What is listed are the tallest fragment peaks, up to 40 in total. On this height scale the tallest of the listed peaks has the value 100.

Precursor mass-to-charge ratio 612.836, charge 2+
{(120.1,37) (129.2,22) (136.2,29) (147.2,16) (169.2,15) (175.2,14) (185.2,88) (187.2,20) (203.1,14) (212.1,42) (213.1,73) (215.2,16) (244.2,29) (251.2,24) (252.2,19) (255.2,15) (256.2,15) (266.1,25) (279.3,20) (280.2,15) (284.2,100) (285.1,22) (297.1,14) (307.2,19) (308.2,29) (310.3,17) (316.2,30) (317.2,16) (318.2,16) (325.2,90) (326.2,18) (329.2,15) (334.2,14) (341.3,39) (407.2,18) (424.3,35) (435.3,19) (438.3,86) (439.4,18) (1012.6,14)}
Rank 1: VLGM(+15.99)EQLPPPK
Estimated confidence: 0.99
Bonds covered: 5 of 10
Taxon: Apis mellifera
Order not fixed by the main ion series: V1-L2, G3-L7
Assigned peaks:
- 129.2: y1-H2O+
- 147.2: y1+
- 185.2: a2+
- 213.1: b2+
- 244.2: y2+
- 341.3: y3+
- 438.3: y4+
- 439.4: y4+ M+1
- 1012.6: y9+

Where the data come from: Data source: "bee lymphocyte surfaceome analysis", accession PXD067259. The specimen is from Apis mellifera. Recorded for this sample: material: hemocytes; extract: cell-surface tryptic shaving peptides. Protein cleavage by trypsin. Tandem mass spectra were obtained on Orbitrap Exploris 240 by means of HCD fragmentation. Fragment m/z values are accurate only to about 0.5.